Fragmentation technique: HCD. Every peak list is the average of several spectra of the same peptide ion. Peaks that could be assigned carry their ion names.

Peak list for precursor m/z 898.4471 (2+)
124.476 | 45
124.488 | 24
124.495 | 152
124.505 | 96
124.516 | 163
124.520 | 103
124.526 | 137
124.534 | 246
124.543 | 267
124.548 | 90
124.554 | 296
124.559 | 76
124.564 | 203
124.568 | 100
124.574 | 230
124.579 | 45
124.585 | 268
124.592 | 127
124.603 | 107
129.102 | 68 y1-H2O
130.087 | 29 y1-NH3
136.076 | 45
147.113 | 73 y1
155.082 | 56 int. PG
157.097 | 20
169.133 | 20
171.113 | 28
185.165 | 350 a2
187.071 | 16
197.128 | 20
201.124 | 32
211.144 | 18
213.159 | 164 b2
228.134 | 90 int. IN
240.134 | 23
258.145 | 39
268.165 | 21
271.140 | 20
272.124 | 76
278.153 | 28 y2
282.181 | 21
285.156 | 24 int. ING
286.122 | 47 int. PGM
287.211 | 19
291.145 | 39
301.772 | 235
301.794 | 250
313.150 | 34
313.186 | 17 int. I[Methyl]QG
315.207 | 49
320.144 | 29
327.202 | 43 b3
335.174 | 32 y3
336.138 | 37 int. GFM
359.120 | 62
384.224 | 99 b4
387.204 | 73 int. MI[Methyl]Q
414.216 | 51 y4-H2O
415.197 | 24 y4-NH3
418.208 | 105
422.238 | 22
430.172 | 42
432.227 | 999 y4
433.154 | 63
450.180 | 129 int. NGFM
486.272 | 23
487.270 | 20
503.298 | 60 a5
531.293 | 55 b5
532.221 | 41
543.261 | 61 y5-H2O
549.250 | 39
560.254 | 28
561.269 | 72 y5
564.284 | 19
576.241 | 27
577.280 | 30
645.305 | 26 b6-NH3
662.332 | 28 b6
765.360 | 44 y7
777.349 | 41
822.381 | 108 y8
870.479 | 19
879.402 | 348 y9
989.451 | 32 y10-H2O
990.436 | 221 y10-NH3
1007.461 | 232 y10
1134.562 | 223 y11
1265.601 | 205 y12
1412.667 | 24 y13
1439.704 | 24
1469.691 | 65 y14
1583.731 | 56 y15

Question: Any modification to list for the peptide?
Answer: Yes. What should be reported: methylation on I7.

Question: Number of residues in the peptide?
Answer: The peptide is 17 residues long.

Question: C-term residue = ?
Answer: Lysine (K)

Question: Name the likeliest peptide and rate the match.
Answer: VINGFMI[Methyl]QGGGFEPGMK (confidence 99%)

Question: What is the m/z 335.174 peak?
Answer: The peak at m/z 335.174 comes from y3, that is, the last 3 residues (GMK), charge 1+.

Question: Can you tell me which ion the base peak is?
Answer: Assignment for m/z 432.227: y4, i.e. the last 4 residues (PGMK), charge 1+.

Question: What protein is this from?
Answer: Peptidyl-prolyl cis-trans isomerase B (ppiB, P23869), residues 44 to 60.